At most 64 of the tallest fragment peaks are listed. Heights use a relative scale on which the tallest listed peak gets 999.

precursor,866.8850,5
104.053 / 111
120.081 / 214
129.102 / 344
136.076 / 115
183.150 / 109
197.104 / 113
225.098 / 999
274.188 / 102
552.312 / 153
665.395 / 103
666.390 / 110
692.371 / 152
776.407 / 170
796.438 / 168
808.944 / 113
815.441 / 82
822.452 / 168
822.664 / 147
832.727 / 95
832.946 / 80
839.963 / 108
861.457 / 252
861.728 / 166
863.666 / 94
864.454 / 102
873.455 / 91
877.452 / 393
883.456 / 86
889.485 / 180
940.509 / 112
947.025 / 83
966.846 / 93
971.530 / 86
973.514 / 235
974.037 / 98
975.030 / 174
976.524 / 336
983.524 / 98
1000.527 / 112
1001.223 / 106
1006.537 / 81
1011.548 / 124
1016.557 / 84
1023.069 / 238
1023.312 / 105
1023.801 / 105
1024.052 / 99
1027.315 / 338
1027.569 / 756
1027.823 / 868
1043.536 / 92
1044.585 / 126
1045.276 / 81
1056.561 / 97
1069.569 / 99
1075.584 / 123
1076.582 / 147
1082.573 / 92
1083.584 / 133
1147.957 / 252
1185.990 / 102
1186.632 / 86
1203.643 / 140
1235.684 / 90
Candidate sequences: {"SHPINQVIPEGLKVTVTENTKVTVEGIDKQVVGQFAAEVR": "fairly confident"}
Modified residues: none
Chemical formula: C191H317N53O61
Error: +12.8 ppm
Bonds covered: 14 of 39
Protein match: Large ribosomal subunit protein uL6 (rplF, B2UQM5)
Residues: 110-149
Taxon: Akkermansia muciniphila
Measured neutral mass: 4329.389 Da
Order not shown by the fragments: S1-H2, P3-V7, P9-K21, T23-V24, G26-D28, G33-Q34, F35-E38, V39-R40
Fragment annotation:
y2 274.19
y6 692.37
y8 877.45
y9 976.52
y10 1075.58
y11 1203.64
y15^2 808.94
y16^2 873.46
y18^2 973.51
y19^2 1023.07
y32^3 1147.96
b2 225.10
b7 776.41
b8 889.49
b28^3 1000.53
y11-NH3 1186.63
y16-H2O^2 864.45
a2 197.10
PINQV internal 552.31
PINQVI internal 665.40
imm(F) 120.08
y10 M+1 1076.58

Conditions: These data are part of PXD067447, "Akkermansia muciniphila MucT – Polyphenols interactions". The sample originates from Akkermansia muciniphila ATCC BAA-835. Conditions of this sample: strain: MucT (ATCC BAA-835); material: cells; medium: basal medium; treatment: vehicle control; time: 21 h. Digestion of the proteins employed trypsin. The measurements used Orbitrap Exploris 480 as the mass spectrometer and HCD for fragmentation.